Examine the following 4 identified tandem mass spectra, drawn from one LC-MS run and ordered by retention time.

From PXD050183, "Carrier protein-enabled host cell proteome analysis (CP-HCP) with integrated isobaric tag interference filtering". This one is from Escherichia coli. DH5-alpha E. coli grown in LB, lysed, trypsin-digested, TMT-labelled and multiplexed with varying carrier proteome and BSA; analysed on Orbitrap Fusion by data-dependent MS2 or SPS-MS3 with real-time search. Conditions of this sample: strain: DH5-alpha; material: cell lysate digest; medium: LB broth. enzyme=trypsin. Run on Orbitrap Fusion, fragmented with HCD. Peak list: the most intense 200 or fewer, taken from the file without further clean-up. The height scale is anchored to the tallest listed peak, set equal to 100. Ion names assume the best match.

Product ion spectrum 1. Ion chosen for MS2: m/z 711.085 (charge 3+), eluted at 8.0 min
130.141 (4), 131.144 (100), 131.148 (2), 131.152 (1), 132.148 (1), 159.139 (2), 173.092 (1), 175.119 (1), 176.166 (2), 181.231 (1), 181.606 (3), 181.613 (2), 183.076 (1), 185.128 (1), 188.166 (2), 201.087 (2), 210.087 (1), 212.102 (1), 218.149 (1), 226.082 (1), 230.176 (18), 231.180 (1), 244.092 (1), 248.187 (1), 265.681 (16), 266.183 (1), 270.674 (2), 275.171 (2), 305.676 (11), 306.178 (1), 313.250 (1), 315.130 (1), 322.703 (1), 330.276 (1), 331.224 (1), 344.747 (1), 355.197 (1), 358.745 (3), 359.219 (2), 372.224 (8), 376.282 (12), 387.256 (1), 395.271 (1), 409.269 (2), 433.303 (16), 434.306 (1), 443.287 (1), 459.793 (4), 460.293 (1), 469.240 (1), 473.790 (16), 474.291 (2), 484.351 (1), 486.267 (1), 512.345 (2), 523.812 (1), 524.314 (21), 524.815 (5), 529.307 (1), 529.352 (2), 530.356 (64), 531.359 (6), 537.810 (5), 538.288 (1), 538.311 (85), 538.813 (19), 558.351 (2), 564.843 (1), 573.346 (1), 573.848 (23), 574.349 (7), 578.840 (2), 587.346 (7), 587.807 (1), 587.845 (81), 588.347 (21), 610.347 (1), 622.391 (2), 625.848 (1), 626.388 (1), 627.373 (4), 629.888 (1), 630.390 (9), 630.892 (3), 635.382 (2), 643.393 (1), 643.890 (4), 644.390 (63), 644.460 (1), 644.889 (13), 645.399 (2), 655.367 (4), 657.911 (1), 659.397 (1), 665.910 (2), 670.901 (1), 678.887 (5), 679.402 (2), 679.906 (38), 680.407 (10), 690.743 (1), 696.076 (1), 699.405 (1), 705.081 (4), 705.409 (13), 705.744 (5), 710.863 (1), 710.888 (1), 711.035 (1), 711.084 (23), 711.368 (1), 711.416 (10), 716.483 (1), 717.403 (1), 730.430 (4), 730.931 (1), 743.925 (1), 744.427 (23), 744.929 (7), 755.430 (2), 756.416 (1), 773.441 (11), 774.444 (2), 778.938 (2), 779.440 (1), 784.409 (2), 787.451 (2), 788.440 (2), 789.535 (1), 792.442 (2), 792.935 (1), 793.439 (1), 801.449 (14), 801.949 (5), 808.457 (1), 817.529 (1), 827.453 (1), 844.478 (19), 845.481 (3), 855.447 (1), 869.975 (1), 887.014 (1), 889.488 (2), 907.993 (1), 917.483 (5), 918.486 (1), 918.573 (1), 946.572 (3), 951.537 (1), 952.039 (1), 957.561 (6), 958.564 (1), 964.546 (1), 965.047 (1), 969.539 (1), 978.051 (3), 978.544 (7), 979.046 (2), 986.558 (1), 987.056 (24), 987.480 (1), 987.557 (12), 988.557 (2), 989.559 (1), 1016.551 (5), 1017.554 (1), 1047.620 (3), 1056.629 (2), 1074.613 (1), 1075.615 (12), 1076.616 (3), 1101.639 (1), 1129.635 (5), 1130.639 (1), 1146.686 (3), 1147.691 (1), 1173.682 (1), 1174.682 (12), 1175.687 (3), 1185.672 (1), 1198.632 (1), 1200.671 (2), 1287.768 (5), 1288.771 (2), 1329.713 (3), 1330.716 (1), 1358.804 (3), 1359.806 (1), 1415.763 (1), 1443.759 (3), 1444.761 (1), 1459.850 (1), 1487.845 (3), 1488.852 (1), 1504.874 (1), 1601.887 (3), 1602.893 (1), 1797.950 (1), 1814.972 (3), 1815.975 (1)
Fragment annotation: 376.282 -> y1+; 433.303 -> y2+; 530.356 -> y3+; 265.681 -> y3++; 644.390 -> y4+; 322.703 -> y4++; 773.441 -> y5+; 844.478 -> y6+; 957.561 -> y7+; 1056.629 -> y8+; 1185.672 -> y9+; 1415.763 -> y11+; 887.014 -> y12++; 359.219 -> b1+; 716.483 -> b2+; 358.745 -> b2++; 817.529 -> b3+; 409.269 -> b3++; 946.572 -> b4+; 473.790 -> b4++; 1075.615 -> b5+; 538.311 -> b5++; 1174.682 -> b6+; 587.845 -> b6++; 1287.768 -> b7+; 1358.804 -> b8+; 679.906 -> b8++; 1487.845 -> b9+; 744.427 -> b9++; 1601.887 -> b10+; 801.449 -> b10++; 512.345 -> y3-H2O+; 626.388 -> y4-H2O+; 627.373 -> y4-NH3+; 755.430 -> y5-H2O+; 756.416 -> y5-NH3+; 827.453 -> y6-NH3+; 529.307 -> b5-H2O++; 578.840 -> b6-H2O++; 635.382 -> b7-H2O++; 670.901 -> b8-H2O++; 792.442 -> b10-H2O++; 869.975 -> b12-NH3++; 331.224 -> a1+; 789.535 -> a3+; 918.573 -> a4+; 1047.620 -> a5+; 1146.686 -> a6+; 1459.850 -> a9+; 705.081 -> prec-H2O+++; 705.409 -> prec-NH3+++; 711.084 -> prec+++; 173.092 -> int AE-CO; 183.076 -> int AE-H2O; 185.128 -> int IA; 201.087 -> int AE; 717.403 -> int K[+229.1629]TEE; 130.141 -> tag reporter; 131.144 -> tag reporter; 131.148 -> tag reporter; 131.152 -> tag reporter; 132.148 -> tag reporter M+1; 266.183 -> y3++ M+1; 434.306 -> y2+ M+1; 474.291 -> b4++ M+1; 531.359 -> y3+ M+1; 538.813 -> b5++ M+1; 588.347 -> b6++ M+1; 680.407 -> b8++ M+1; 705.744 -> prec-NH3+++ M+1; 711.416 -> prec+++ M+1; 744.929 -> b9++ M+1; 774.444 -> y5+ M+1; 801.949 -> b10++ M+1; 845.481 -> y6+ M+1; 958.564 -> y7+ M+1; 1076.616 -> b5+ M+1; 1147.691 -> a6+ M+1; 1175.687 -> b6+ M+1; 1288.771 -> b7+ M+1; 1359.806 -> b8+ M+1; 1488.852 -> b9+ M+1; 1602.893 -> b10+ M+1
Top candidate: [+229.1629]-EK[+229.1629]TEEVIAENPGK[+229.1629] - 99%
Formula: C85[13C]12H162N19[15N]3O30 | Bonds covered: 12 of 12 | Protein match: 6-phosphogluconate dehydrogenase, decarboxylating (gnd, P00350) | Order taken from the database: none

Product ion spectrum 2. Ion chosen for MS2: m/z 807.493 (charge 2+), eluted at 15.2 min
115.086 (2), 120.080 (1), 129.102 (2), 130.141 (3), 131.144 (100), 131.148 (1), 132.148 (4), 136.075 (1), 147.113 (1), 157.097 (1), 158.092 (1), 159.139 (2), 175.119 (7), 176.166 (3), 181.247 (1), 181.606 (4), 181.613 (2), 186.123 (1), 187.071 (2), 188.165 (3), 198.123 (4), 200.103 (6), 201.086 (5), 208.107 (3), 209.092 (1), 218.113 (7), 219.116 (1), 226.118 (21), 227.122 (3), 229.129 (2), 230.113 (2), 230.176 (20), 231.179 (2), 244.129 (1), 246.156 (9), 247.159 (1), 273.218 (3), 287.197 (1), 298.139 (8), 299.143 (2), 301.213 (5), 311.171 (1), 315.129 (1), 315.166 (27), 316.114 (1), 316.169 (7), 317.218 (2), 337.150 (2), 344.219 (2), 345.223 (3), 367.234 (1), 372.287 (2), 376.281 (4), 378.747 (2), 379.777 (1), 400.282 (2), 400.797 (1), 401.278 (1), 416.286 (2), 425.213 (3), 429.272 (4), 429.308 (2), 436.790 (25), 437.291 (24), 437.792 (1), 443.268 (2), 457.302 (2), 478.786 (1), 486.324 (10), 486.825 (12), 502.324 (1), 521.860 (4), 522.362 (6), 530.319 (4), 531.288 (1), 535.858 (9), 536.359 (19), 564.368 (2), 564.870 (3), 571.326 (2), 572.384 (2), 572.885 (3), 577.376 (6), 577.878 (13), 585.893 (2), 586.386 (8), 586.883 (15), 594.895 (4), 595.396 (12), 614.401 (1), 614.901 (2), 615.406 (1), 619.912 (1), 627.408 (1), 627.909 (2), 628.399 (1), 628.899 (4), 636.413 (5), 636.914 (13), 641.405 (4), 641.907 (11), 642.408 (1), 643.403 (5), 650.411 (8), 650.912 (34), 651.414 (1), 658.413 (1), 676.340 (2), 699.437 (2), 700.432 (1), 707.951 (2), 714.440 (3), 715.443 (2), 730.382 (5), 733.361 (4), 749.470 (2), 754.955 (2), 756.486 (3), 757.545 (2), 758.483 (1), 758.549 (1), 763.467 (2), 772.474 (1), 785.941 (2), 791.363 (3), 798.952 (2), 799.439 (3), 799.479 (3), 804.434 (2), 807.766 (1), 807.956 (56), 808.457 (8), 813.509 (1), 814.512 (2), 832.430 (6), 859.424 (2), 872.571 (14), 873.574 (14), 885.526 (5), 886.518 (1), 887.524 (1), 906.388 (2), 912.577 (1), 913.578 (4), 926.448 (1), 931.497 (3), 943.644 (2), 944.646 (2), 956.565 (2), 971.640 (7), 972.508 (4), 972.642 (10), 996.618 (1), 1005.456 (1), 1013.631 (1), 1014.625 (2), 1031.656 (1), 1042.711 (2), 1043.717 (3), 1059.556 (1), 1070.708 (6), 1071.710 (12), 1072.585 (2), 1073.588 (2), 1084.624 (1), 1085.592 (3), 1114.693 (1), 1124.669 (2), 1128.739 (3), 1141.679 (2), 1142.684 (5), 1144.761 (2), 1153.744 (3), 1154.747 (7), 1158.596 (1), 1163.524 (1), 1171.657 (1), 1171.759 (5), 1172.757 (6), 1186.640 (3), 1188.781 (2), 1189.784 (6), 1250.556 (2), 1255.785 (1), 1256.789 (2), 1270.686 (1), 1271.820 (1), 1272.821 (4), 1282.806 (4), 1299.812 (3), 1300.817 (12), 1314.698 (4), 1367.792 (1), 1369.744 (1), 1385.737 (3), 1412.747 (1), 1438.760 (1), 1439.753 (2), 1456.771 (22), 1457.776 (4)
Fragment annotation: 218.113 -> y2+; 315.166 -> y3+; 287.197 -> b1+; 400.282 -> b2+; 757.545 -> b3+; 872.571 -> b4+; 971.640 -> b5+; 486.324 -> b5++; 1070.708 -> b6+; 535.858 -> b6++; 1171.759 -> b7+; 586.386 -> b7++; 1299.812 -> b8+; 650.411 -> b8++; 201.086 -> y2-NH3+; 298.139 -> y3-NH3+; 1153.744 -> b7-H2O+; 1154.747 -> b7-NH3+; 577.376 -> b7-H2O++; 577.878 -> b7-NH3++; 1282.806 -> b8-NH3+; 641.405 -> b8-H2O++; 641.907 -> b8-NH3++; 372.287 -> a2+; 943.644 -> a5+; 1042.711 -> a6+; 1271.820 -> a8+; 130.141 -> tag reporter; 131.144 -> tag reporter; 131.148 -> tag reporter; 132.148 -> tag reporter M+1; 219.116 -> y2+ M+1; 299.143 -> y3-NH3+ M+1; 316.169 -> y3+ M+1; 642.408 -> b8-NH3++ M+1; 758.549 -> b3+ M+1; 873.574 -> b4+ M+1; 944.646 -> a5+ M+1; 1172.757 -> b7+ M+1
Top candidate: [+229.1629]-GIK[+229.1629]DVVTQPQA - 99%
Formula: C66[13C]8H126N16[15N]2O21 | Bonds covered: 9 of 10 | Protein match: Outer membrane protein A (ompA, P0A911) | Order taken from the database: Q10-A11

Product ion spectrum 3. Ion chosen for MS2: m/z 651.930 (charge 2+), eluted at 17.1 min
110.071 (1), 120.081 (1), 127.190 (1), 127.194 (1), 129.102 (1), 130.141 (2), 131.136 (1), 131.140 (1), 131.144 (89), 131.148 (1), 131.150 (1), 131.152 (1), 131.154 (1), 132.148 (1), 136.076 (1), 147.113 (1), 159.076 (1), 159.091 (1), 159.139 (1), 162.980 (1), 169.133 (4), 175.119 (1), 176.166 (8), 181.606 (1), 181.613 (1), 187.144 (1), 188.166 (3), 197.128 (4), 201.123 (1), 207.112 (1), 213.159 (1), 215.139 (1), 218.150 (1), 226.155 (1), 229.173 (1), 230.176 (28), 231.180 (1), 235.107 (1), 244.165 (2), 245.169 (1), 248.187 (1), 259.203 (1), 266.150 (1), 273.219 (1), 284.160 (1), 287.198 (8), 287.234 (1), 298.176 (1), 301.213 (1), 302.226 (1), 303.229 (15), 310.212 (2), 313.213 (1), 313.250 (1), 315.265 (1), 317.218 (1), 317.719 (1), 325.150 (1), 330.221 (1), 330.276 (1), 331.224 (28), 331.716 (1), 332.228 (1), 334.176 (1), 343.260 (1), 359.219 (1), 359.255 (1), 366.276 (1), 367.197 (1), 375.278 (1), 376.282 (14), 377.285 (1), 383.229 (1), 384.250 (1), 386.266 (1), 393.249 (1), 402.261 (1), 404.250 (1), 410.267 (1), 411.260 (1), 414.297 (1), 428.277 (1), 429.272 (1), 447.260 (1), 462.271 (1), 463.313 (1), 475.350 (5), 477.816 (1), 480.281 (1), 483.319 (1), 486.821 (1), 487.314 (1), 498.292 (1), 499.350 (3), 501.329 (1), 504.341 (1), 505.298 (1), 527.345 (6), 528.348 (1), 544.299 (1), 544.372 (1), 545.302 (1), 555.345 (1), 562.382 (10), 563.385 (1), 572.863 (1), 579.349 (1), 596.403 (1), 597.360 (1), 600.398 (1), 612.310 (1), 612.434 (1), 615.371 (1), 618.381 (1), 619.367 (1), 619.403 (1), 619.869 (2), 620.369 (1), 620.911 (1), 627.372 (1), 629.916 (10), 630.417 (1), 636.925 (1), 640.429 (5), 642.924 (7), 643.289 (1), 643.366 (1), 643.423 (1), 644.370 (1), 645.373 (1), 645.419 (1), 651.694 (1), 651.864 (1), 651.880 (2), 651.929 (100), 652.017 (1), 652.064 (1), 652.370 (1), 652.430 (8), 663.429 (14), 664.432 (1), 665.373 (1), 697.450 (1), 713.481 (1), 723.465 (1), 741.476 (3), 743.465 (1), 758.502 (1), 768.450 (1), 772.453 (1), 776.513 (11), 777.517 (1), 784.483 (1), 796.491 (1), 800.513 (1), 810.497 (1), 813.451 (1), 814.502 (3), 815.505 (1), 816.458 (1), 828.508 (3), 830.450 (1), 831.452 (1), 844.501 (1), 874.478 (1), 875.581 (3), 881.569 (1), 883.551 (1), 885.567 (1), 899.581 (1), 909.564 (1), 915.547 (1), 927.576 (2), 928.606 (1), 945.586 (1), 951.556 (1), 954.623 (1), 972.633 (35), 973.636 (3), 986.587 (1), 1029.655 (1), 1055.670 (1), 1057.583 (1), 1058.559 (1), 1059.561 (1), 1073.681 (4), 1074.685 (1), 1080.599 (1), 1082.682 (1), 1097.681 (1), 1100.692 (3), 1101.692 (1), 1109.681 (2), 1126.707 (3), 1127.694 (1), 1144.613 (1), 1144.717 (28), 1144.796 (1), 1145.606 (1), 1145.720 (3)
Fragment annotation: 376.282 -> y1+; 475.350 -> y2+; 562.382 -> y3+; 663.429 -> y4+; 776.513 -> y5+; 875.581 -> y6+; 972.633 -> y7+; 486.821 -> y7++; 331.224 -> b1+; 428.277 -> b2+; 527.345 -> b3+; 640.429 -> b4+; 741.476 -> b5+; 828.508 -> b6+; 927.576 -> b7+; 359.255 -> y1-NH3+; 544.372 -> y3-H2O+; 645.419 -> y4-H2O+; 758.502 -> y5-H2O+; 954.623 -> y7-H2O+; 477.816 -> y7-H2O++; 410.267 -> b2-H2O+; 723.465 -> b5-H2O+; 810.497 -> b6-H2O+; 909.564 -> b7-H2O+; 303.229 -> a1+; 499.350 -> a3+; 612.434 -> a4+; 713.481 -> a5+; 800.513 -> a6+; 899.581 -> a7+; 642.924 -> prec-H2O++; 651.929 -> prec++; 169.133 -> int PV-CO; 187.144 -> int LT-CO; 197.128 -> int PV; 213.159 -> int VL; 215.139 -> int LT; 310.212 -> int PVL; 498.292 -> int PVLTS; 130.141 -> tag reporter; 131.136 -> tag reporter; 131.140 -> tag reporter; 131.144 -> tag reporter; 131.148 -> tag reporter; 131.150 -> tag reporter; 131.152 -> tag reporter; 332.228 -> b1+ M+1; 377.285 -> y1+ M+1; 528.348 -> b3+ M+1; 563.385 -> y3+ M+1; 643.423 -> prec-H2O++ M+1; 664.432 -> y4+ M+1; 777.517 -> y5+ M+1; 973.636 -> y7+ M+1
Top candidate: [+229.1629]-TPVLTSVK[+229.1629] - 99%
Formula: C54[13C]8H109N11[15N]2O16 | Bonds covered: 7 of 7 | Protein match: Aspartate aminotransferase (aspC, P00509) | Order taken from the database: none

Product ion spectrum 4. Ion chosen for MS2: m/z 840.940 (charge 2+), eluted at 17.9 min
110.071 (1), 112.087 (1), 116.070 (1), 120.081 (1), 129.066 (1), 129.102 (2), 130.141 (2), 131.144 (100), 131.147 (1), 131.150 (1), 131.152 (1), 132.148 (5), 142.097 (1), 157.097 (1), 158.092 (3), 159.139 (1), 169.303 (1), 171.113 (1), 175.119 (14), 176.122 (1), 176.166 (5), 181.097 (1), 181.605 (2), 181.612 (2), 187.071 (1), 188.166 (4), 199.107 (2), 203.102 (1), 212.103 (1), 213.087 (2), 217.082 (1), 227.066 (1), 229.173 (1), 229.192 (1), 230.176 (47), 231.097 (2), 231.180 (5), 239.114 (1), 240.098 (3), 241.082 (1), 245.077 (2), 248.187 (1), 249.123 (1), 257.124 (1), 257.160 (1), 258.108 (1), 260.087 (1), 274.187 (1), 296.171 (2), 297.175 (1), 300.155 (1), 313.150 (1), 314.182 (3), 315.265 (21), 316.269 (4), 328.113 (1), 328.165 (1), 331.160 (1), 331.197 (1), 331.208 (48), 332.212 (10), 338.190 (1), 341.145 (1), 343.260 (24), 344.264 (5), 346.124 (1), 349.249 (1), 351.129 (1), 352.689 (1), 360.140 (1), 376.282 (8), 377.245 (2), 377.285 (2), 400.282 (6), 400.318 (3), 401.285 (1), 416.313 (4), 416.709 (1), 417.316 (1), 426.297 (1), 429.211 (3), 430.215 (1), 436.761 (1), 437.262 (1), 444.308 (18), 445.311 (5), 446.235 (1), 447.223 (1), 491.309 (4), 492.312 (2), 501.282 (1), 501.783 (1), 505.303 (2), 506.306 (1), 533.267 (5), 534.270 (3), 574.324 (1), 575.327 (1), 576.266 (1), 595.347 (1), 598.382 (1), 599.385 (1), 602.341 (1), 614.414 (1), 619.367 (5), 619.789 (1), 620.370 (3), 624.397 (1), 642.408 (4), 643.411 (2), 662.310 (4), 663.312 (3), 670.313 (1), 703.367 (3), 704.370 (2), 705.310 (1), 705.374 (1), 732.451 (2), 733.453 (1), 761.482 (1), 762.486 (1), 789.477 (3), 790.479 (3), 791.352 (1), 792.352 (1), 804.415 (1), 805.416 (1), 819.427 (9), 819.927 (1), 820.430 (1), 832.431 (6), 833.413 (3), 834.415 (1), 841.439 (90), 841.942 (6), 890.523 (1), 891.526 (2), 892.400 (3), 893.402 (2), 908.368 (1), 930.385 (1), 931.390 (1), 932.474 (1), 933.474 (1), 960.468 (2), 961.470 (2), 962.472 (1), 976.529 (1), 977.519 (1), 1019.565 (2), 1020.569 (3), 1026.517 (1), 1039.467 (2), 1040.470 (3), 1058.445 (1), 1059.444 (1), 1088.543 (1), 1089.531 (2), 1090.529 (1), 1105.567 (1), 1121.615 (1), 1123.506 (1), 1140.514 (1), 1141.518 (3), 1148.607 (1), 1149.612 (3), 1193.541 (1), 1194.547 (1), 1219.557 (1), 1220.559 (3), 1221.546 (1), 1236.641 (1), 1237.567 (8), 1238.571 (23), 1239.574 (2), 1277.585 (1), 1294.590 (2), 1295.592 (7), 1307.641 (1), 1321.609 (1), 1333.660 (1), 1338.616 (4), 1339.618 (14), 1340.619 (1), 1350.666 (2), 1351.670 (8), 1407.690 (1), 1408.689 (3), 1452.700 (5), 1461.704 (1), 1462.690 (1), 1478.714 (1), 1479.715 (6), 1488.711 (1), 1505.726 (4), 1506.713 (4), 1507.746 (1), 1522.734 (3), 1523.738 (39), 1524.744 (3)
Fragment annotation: 175.119 -> y1+; 274.187 -> y2+; 331.208 -> y3+; 446.235 -> y4+; 533.267 -> y5+; 662.310 -> y6+; 791.352 -> y7+; 892.400 -> y8+; 1039.467 -> y9+; 1140.514 -> y10+; 1237.567 -> y11+; 1338.616 -> y12+; 642.408 -> b4+; 789.477 -> b5+; 890.523 -> b6+; 1019.565 -> b7+; 1148.607 -> b8+; 1350.666 -> b10+; 1407.690 -> b11+; 158.092 -> y1-NH3+; 257.160 -> y2-NH3+; 314.182 -> y3-NH3+; 429.211 -> y4-NH3+; 1219.557 -> y11-H2O+; 624.397 -> b4-H2O+; 129.102 -> int GV-CO; 157.097 -> int GV; 171.113 -> int TP-CO; 181.097 -> int TP-H2O; 199.107 -> int TP; 203.102 -> int TE-CO; 213.087 -> int TE-H2O; 217.082 -> int ES; 231.097 -> int TE; 249.123 -> int TF; 260.087 -> int SDG; 300.155 -> int TPT; 328.113 -> int EES-H2O; 346.124 -> int EES; 360.140 -> int TEE; 447.223 -> int TPTF; 576.266 -> int PTFTE; 705.310 -> int PTFTEE; 112.087 -> immonium R-NH3; 120.081 -> immonium F; 130.141 -> tag reporter; 131.144 -> tag reporter; 131.147 -> tag reporter; 131.150 -> tag reporter; 131.152 -> tag reporter; 176.122 -> y1+ M+1; 332.212 -> y3+ M+1; 430.215 -> y4-NH3+ M+1; 534.270 -> y5+ M+1; 643.411 -> b4+ M+1; 663.312 -> y6+ M+1; 792.352 -> y7+ M+1; 893.402 -> y8+ M+1
Top candidate: [+229.1629]-ITPTFTEESDGVR - 99%
Formula: C70[13C]4H118N17[15N]O26 | Bonds covered: 12 of 12 | Protein match: UPF0381 protein YfcZ (yfcZ, P0AD33) | Order taken from the database: none